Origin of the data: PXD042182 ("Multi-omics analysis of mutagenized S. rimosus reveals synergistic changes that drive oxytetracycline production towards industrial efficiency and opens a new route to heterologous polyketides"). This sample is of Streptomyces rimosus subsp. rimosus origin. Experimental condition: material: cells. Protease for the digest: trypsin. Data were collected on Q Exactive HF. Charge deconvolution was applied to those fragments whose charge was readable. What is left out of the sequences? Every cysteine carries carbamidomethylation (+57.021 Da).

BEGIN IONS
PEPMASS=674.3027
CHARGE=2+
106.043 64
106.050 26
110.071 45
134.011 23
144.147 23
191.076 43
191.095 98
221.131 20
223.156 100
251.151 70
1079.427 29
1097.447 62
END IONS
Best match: HISCDDDTTRK (low)
Neutral mass: 1346.591 Da
Fragment annotation: immonium H (110.071), a2 (223.156), b2 (251.151), y9-18 (1079.427), y9 (1097.447)